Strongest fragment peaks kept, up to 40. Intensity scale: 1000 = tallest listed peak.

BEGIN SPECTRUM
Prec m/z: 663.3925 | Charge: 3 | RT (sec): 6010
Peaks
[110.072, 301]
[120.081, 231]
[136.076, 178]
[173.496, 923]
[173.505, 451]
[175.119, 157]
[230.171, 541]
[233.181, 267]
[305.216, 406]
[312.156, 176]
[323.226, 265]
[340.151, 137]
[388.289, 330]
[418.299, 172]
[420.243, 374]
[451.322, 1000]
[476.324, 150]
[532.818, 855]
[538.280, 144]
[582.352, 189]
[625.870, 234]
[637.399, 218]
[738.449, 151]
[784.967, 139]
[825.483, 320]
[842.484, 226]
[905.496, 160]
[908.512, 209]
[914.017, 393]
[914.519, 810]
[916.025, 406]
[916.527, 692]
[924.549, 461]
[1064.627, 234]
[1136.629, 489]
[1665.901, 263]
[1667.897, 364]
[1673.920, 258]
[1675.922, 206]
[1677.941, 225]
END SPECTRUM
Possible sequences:
#1 [TMTpro]-DK[TMTpro]PDVSTWK[TMTpro] (near certain, 99%)
Modifications: a TMTpro tag on the N-terminus, a TMTpro tag on K2 and a TMTpro tag on K9; Calculated monoisotopic mass: 1987.1560 Da; Precursor error: -0.2 ppm; Intensity explained: 38%; Cleavages seen: 7 of 8; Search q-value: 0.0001; Species: Mus musculus; Precursor neutral mass: 1987.156 Da
Peak assignments: 305.22 [whole tag] | 312.16 [int. PDV] | 420.24 [b1] | 451.32 [y1] | 532.82 [b4^2] | 582.35 [b5^2] | 625.87 [b6^2] | 637.40 [y2] | 738.45 [y3] | 784.97 [y8^2] | 825.48 [y4] | 924.55 [y5] | 1064.63 [b4] | 1136.63 [y7]

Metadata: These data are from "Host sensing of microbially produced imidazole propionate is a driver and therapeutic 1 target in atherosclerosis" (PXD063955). The specimen is from Mus musculus. Digestion was done with trypsin. Instrument: Orbitrap Fusion; fragmentation: HCD.